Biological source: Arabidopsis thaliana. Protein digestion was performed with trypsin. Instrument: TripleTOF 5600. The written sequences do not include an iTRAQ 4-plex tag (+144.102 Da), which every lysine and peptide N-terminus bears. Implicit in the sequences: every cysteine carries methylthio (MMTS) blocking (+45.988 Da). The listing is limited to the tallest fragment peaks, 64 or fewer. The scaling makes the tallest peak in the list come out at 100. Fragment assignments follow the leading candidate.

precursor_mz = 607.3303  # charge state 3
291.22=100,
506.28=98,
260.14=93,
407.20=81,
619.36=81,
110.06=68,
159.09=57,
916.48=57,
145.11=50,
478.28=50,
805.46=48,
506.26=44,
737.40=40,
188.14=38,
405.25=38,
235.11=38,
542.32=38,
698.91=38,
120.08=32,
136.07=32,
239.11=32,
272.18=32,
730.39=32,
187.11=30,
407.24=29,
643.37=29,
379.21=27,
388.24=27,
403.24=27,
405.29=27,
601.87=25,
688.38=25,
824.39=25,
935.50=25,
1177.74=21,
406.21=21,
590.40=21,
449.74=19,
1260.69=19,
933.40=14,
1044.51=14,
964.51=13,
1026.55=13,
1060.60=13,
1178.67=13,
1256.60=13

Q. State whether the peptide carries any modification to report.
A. Negative.

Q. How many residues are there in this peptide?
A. The peptide is 12 residues long.

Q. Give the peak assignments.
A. 291.22 [y1] | 405.25 [y2] | 542.32 [y3] | 643.37 [y4] | 730.39 [y5] | 916.48 [y6] | 260.14 [b1] | 407.20 [b2] | 506.28 [b3] | 619.36 [b4] | 449.74 [y6-H2O 2+] | 379.21 [a2] | 478.28 [a3] | 120.08 [immonium F]

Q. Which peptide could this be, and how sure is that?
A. DFVLWVWSTHNK
ID confidence: firm

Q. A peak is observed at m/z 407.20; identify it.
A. The peak at m/z 407.20 is the ion b2, which here means the first 2 residues (DF), charge 1+.

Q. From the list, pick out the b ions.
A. b1, b2, b3 and b4.